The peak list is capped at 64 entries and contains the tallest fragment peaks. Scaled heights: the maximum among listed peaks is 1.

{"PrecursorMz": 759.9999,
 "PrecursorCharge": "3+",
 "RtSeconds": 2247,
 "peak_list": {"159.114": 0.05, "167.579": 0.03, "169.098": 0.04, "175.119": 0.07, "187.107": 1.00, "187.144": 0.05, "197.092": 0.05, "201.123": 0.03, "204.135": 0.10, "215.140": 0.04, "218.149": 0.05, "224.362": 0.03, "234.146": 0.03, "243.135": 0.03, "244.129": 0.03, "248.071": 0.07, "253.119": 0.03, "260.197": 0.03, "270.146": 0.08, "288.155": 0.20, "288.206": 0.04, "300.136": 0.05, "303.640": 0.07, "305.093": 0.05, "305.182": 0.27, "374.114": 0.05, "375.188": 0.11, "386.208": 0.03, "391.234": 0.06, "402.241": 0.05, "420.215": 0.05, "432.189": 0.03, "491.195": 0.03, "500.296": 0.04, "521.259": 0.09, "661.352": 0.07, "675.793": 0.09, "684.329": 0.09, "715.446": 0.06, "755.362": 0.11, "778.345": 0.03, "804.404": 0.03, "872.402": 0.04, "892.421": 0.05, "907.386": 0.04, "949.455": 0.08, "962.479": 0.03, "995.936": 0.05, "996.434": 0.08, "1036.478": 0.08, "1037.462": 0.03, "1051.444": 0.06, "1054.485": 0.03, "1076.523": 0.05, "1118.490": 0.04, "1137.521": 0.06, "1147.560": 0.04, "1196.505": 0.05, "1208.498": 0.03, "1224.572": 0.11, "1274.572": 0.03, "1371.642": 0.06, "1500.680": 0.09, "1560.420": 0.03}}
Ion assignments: 187.11 -> y2-17; 204.14 -> y2; 244.13 -> internal SGV; 248.07 -> internal SC(cam); 270.15 -> b2-18; 288.16 -> b2; 305.09 -> internal C(cam)SG; 305.18 -> y3; 375.19 -> b3; 420.22 -> y4; 521.26 -> y5; 684.33 -> y6; 755.36 -> y7; 778.35 -> b7; 872.40 -> y17(2+); 892.42 -> y8; 907.39 -> b8; 949.46 -> y9; 995.94 -> y19(2+); 996.43 -> y19(2+) 13C; 1036.48 -> y10; 1137.52 -> y11; 1224.57 -> y12; 1371.64 -> y13; 1500.68 -> y14
Call: TK(cm)SC(cam)SGVEFSTSGHAYTDTGK
Estimated probability: 0.75
Could also be: none found
Observed mass: 2276.978 Da

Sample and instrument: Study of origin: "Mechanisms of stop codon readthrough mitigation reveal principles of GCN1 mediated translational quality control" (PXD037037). Organisms in this study: Caenorhabditis elegans and Homo sapiens. The protein sample was treated with trypsin for digestion. Note that the data were acquired on Q Exactive HF with HCD fragmentation.